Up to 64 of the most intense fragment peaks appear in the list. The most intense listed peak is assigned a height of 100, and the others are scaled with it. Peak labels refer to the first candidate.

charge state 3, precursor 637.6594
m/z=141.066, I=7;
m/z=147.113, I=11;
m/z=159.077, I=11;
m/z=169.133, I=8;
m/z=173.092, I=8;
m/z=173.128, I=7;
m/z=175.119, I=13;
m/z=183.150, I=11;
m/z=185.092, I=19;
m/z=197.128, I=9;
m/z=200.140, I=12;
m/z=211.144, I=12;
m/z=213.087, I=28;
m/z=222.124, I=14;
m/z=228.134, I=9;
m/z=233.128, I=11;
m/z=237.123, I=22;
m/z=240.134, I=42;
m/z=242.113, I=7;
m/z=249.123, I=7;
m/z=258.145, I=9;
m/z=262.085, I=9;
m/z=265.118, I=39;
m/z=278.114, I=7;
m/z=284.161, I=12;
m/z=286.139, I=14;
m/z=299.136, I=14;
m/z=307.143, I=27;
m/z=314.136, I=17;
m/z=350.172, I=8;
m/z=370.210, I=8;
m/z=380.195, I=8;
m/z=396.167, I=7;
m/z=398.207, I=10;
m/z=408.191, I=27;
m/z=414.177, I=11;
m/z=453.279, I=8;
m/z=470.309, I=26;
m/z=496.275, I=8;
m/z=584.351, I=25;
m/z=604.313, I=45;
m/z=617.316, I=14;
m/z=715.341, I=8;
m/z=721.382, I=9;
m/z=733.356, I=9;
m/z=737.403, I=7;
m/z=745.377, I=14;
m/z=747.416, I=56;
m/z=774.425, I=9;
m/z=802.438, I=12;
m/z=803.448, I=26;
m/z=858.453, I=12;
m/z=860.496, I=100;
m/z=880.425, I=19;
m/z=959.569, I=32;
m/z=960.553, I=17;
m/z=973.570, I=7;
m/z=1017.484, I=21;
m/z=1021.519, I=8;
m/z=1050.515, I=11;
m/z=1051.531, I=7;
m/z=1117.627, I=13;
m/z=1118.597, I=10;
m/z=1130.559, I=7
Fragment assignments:
604.313: y5
240.134: b2-H2O
408.191: y3
307.143: y2
1017.484: y8
880.425: y7
314.136: internal PDT
286.139: b5^2
147.113: y1
414.177: internal HFE
733.356: y6
721.382: y12^2
258.145: b2
715.341: y6-H2O
1130.559: y9
396.167: internal HFE-H2O
737.403: internal PLLHFE
Likeliest peptide: EKPDTPLLHFEPVTC(cam)K
P(correct): 99%
Modified residues: carbamidomethylation on C15
Molecular formula: C86H135N21O26S
Calculated mass: 1909.9608 Da
Matched intensity: 28%
Bond coverage: 11 of 15
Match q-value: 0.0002
From protein: Protein transport protein SEC23 (MMYC01_205844, A0A175W4P8)
Species: Madurella mycetomatis
Order taken from the database: E1-K2, P3-D4, P6-L7, P12-V13
Likely interfering peptide: GTGTVLYNPVVR, 2+, precursor 638.36. Ions: b2 159.077, y1 175.119, y4 470.309, y5 584.351, y6 747.416, y7 860.496, y8 959.569

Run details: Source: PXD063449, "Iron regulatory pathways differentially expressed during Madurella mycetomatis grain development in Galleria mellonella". Species: Madurella mycetomatis. Recorded for this sample: strain: MM55; material: mycelia; treatment: iron limitation; time: 7 days; medium: iron-deplete yeast nitrogen base with glucose and glutamine, pH 6.5; extract: SDS lysate, FASP tryptic digest. Protein cleavage by trypsin. Fragment spectra were generated by HCD and measured on Q Exactive.